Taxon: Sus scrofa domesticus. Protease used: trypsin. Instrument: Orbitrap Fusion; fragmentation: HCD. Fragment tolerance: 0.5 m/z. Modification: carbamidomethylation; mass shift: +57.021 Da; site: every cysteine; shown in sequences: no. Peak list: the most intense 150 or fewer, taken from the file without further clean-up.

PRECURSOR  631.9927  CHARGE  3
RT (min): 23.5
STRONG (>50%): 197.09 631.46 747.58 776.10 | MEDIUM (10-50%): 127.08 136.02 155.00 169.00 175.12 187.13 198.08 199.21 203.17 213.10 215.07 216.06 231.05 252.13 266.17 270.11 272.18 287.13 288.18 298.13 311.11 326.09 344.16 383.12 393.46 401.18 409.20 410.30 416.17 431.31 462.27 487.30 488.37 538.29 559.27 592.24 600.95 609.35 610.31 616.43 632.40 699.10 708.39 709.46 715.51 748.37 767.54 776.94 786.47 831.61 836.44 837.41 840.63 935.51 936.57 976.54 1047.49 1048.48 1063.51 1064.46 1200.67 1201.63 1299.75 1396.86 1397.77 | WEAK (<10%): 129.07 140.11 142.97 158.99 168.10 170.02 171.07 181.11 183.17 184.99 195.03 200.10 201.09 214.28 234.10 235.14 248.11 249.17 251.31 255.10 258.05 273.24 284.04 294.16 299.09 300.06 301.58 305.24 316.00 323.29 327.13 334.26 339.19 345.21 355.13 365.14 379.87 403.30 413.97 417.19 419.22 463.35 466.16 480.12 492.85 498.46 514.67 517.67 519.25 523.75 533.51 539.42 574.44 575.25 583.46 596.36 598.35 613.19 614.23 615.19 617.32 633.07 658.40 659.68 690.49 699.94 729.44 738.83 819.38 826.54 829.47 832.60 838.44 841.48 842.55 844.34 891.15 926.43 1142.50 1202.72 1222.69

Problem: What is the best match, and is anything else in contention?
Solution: (+42.01)-ATEGPPVHQVQVAEHPR (prob. 0.99)

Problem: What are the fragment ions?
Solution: 175.12 -> y1, 187.13 -> a2, 197.09 -> b2-H2O, 215.07 -> b2, 255.10 -> y2-NH3, 272.18 -> y2, 305.24 -> y5++, 326.09 -> b3-H2O, 344.16 -> b3, 383.12 -> b4-H2O, 401.18 -> b4, 409.20 -> y3, 416.17 -> b8++, 538.29 -> y4, 539.42 -> y4 isotope, 600.95 -> y10++, 609.35 -> y5, 610.31 -> y5 isotope, 699.10 -> y12++, 708.39 -> y6, 709.46 -> y6 isotope, 747.58 -> y13++, 776.10 -> y14++, 819.38 -> y7-NH3, 836.44 -> y7, 837.41 -> y7 isotope, 840.63 -> y15++, 891.15 -> y16++, 935.51 -> y8, 936.57 -> y8 isotope, 1063.51 -> y9, 1064.46 -> y9 isotope, 1200.67 -> y10, 1201.63 -> y10 isotope, 1299.75 -> y11, 1396.86 -> y12, 1397.77 -> y12 isotope